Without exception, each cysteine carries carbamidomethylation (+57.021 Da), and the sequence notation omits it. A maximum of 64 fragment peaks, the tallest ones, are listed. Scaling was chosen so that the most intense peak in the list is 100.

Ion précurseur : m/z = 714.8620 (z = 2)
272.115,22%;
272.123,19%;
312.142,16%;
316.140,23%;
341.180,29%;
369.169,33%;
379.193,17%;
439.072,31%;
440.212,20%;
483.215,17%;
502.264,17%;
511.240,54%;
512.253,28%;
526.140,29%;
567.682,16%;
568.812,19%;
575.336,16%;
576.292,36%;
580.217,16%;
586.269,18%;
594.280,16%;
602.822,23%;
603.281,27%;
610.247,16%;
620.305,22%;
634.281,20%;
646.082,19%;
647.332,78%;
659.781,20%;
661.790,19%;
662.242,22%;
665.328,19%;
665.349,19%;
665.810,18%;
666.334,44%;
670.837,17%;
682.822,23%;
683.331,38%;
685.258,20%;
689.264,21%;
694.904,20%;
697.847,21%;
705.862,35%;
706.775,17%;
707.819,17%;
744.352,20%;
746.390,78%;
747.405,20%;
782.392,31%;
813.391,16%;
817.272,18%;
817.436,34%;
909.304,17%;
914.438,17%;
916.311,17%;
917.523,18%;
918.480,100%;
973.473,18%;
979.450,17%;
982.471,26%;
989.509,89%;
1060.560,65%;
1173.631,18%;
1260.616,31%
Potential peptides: {"PAAEAATAVAENSVK": "firm, 99%"}
PTMs: none | Elemental formula: C60H101N17O23 | Monoisotopic mass: 1427.7256 Da | Explained intensity: 50% | Observed mass: 1427.709 Da | Termini: one end was not made by the enzyme
Ion assignments:
m/z 576.292: y5
m/z 647.332: y6
m/z 746.390: y7
m/z 817.436: y8
m/z 918.480: y9
m/z 989.509: y10
m/z 1060.560: y11
m/z 1260.616: y13
m/z 666.334: y14^2
m/z 369.169: b4
m/z 440.212: b5
m/z 511.240: b6
m/z 683.331: b8
m/z 782.392: b9
m/z 982.471: b11
m/z 594.280: b7-H2O
m/z 665.328: b8-H2O
m/z 341.180: a4
m/z 705.862: prec-H2O^2
m/z 272.123: internal AAE

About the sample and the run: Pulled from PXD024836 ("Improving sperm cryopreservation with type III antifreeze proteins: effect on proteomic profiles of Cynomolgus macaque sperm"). The sample: organism: Macaca fascicularis; material: sperm. Proteins were subjected to digestion with trypsin. Instrument = timsTOF Pro.